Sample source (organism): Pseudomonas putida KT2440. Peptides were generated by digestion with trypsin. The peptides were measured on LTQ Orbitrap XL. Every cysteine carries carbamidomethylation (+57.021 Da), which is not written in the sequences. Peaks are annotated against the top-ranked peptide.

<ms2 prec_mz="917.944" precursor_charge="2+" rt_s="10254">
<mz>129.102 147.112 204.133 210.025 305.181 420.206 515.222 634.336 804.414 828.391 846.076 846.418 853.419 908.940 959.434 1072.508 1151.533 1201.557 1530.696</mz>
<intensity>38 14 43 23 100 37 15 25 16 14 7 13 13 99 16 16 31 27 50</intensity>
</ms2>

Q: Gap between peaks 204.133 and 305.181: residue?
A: A residue mass of 101.048, that of threonine (T), matches the observed gap of 101.048.

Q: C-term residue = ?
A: K, lysine.

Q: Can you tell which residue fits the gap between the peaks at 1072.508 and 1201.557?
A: The two peaks differ by 129.049; this matches glutamate (E), residue mass 129.043.

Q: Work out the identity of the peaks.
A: 147.112 y(1) | 204.133 y(2) | 305.181 y(3) | 420.206 y(4) | 634.336 y(6) | 853.419 y(15)++ | 515.222 b(4) | 828.391 b(7) | 959.434 b(8) | 1072.508 b(9) | 1201.557 b(10) | 1530.696 b(13) | 129.102 y(1)-H2O | 908.940 precursor-H2O++

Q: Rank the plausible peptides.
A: ERNDELAMLETLDTGK
ID confidence: 0.99

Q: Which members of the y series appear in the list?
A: y1, y2, y3, y4, y6 and y15.

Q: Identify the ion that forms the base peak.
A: The ion at m/z 305.181 is y(3), corresponding to the last 3 residues (TGK), charge 1+.

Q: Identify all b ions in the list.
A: b4, b7, b8, b9, b10 and b13.

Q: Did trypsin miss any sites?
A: Count: 1. Location: after R2.